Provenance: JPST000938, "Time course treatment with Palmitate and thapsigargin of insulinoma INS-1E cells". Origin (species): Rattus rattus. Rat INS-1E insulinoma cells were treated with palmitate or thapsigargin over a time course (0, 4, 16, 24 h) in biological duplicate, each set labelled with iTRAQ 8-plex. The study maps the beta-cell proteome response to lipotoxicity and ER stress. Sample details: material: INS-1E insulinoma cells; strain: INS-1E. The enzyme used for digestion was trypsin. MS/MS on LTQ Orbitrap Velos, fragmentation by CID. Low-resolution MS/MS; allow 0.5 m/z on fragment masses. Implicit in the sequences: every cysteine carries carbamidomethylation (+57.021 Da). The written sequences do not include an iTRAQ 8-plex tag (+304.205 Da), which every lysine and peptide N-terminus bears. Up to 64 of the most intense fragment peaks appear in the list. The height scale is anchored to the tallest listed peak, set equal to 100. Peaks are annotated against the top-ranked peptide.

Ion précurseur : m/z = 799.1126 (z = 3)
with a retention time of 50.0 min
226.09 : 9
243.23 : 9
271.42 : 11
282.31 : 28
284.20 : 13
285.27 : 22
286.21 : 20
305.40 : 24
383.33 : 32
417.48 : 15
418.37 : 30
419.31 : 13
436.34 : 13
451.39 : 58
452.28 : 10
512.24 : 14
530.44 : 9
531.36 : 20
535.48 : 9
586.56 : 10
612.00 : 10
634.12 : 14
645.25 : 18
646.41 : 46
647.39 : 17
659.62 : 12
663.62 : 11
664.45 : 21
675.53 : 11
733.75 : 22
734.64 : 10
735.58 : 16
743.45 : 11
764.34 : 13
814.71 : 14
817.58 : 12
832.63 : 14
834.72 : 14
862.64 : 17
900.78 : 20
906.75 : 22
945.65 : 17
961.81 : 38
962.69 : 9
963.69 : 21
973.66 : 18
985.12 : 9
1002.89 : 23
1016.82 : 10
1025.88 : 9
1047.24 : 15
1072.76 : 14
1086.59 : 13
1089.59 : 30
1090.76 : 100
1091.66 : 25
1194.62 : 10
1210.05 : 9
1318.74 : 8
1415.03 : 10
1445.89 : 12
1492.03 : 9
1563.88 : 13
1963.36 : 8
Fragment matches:
451.39,y1 +K
834.72,y4 +RLN
963.69,y5 +E
1563.88,y11
418.37,b1 +I
531.36,b2 +L
646.41,b3 +D
832.63,b5 +SV
659.62,b10^2
817.58,y4-NH3
945.65,y5-H2O
452.28,y1 13C
647.39,b3 13C
Peptide: ILDSVGIEADDERLNK - confident
Modified residues: only the fixed ones
Molecular formula: C89[13C]14H175N27[15N]2O35
Intensity explained: 25%
Backbone bonds with an ion: 8 of 15
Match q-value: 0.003
Stretches of unproven order: S4-V5, G6-D10, R13-N15